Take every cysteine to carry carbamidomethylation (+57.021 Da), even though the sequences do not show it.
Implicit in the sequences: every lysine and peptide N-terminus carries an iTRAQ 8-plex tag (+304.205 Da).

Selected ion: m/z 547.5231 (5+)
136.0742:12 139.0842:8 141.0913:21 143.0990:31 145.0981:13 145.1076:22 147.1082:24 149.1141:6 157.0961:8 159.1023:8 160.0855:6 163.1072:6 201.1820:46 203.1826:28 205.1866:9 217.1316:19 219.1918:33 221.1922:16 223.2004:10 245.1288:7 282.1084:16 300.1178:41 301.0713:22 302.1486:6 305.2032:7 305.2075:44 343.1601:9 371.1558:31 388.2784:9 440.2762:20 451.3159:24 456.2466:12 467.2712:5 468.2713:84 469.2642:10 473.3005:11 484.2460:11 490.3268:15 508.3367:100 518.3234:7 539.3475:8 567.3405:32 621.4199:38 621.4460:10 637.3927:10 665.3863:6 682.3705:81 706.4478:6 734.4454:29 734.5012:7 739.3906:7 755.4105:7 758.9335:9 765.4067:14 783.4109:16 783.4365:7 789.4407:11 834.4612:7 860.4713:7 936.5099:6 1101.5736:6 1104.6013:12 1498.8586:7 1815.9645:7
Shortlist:
- YVDTPFGKPSDALILGK | firm
Precursor mass error: -3.3 ppm; Intensity explained: 52%; Backbone bonds with an ion: 10 of 16; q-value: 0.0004; Species: Mus musculus; Neutral mass: 2732.579 Da
What each peak is: 136.07: Imm-Y | 282.11: int PSD-H2O | 300.12: int PSD | 302.15: int PFG | 371.16: int PSDA | 440.28: a1 | 451.32: y1 | 468.27: b1 | 490.33: y2-H2O | 508.34: y2 | 539.35: a2 | 567.34: b2 | 621.42: y3 | 637.39: int FGK | 682.37: b3 | 734.45: int PFGK | 734.50: y4 | 758.93: b8(2+) | 765.41: b4-H2O | 783.41: b4 | 1498.86: b8-H2O | 1815.96: b11

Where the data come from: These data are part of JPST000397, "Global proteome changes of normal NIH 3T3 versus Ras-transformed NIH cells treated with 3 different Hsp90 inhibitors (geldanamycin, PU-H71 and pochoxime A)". Source organism: Mus musculus. Conditions of this sample: material: cultured fibroblast cells; time: 24 h treatment; medium: DMEM with 10% fetal bovine serum; mixed in run: normal NIH-3T3 and Ras-transformed NIH-3T3 cells treated with vehicle (DMSO), geldanamycin, PU-H71 or pochoxime A. The digesting enzyme was trypsin. The data come from TripleTOF 5600.